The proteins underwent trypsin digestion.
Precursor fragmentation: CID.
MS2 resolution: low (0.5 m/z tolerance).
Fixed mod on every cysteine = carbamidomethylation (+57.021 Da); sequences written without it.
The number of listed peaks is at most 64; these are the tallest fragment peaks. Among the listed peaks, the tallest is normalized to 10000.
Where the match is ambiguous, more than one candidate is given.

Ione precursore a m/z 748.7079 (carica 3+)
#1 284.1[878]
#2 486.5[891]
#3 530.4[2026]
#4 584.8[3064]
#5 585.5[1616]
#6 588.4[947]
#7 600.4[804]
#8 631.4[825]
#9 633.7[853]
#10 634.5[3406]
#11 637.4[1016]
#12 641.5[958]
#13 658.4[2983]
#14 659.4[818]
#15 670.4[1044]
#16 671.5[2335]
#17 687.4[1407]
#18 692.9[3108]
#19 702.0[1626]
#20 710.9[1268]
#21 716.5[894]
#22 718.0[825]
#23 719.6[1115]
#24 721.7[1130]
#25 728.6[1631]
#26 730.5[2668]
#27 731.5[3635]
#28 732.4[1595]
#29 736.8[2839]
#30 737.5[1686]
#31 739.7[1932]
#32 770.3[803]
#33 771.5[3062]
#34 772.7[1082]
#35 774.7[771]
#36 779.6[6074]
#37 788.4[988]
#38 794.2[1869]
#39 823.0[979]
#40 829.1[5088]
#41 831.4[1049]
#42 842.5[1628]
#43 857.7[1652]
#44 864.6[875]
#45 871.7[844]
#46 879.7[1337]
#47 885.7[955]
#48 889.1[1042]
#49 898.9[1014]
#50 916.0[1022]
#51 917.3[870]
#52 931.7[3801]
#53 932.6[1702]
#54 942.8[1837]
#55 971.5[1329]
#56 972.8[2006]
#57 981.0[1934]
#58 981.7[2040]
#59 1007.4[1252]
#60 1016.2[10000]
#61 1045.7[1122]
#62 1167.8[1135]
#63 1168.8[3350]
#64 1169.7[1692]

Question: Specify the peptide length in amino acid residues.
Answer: Number of residues: 21.

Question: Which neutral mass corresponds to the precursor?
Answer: With 1.00728 as the proton mass, (m/z − 1.00728) × 3 = 2243.102 Da.

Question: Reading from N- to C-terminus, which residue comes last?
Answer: The residue is lysine (K).

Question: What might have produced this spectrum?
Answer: TLTGINSPSGDTEEAIQFVEK(+8.01)
Match confidence: 99%
Also possible: none close

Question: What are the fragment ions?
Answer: y(2)+ +EK(+8.01) = 284.1, y(4)+ +FV = 530.4, y(5)+ +Q = 658.4, y(6)+ +I = 771.5, y(7)+ +A = 842.5, y(8)+ +E = 971.5, y(14)++ = 779.6, y(15)++ +S = 823.0, b(6)+ = 600.4, b(13)++ = 637.4, b(14)++ +E = 702.0, b(15)++ +A = 737.5, b(16)++ +I = 794.2, b(18)++ +QF = 931.7, b(19)++ +V = 981.0, b(20)++ +E = 1045.7, b(7)-NH3+ = 670.4, b(14)-H2O++ = 692.9, b(15)-H2O++ = 728.6, b(5)+ or y(8)++ = 486.5, b(7)+ or y(12)++ = 687.4, y(5)+ iso1 = 659.4

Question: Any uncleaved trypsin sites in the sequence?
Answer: None were missed.

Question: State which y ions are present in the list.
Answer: y2, y4, y5, y6, y7, y8, y14 and y15.

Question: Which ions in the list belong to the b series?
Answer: b6, b13, b14, b15, b16, b18, b19 and b20.

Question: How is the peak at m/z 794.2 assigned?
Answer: Identity of m/z 794.2: b(16)++ - the first 16 residues (TLTGINSPSGDTEEAI), charge 2+.